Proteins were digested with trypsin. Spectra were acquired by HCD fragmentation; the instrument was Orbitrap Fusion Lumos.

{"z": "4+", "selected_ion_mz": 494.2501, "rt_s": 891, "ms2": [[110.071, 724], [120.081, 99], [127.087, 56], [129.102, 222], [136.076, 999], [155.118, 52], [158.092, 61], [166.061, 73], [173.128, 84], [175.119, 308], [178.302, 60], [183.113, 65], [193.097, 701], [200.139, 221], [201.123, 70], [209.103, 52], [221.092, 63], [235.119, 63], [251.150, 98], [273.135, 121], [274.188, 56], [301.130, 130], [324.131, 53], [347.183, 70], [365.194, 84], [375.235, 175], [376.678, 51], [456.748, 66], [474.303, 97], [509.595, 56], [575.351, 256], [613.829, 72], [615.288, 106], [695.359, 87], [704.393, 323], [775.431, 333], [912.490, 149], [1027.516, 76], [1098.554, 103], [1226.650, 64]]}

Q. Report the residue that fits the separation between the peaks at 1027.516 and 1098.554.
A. The gap amounts to 71.038; the matching residue is alanine (A) at residue mass 71.037.

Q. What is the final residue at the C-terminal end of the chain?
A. R (arginine).

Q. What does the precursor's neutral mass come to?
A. The m/z less the proton mass (1.00728), all multiplied by 4, is 1972.971 Da.

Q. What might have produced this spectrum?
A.
  GYNIHYKADHAETVTVR	near certain, 99%

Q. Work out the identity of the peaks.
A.
y1	175.119
y2	274.188
y3	375.235
y4	474.303
y5	575.351
y6	704.393
y7	775.431
y8	912.490
y8++	456.748
y9	1027.516
y10	1098.554
y11	1226.650
y11++	613.829
y12++	695.359
y13+++	509.595
b2	221.092
y1-NH3	158.092
a2	193.097
TV-CO internal	173.128
TV-H2O internal	183.113
KA internal	200.139
TV internal	201.123
HA internal	209.103
IH internal	251.150
HY-CO internal	273.135
HY internal	301.130
ADH internal	324.131
NIH internal	365.194
H immonium	110.071
Y immonium	136.076

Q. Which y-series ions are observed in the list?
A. y1, y2, y3, y4, y5, y6, y7, y8, y9, y10, y11, y12 and y13.

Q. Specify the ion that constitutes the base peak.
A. m/z 136.076 corresponds to Y immonium, i.e. the immonium ion of tyrosine.

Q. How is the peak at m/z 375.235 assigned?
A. Peak at m/z 375.235, assigned y3: the last 3 residues (TVR), charge 1+.

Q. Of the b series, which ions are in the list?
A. b2.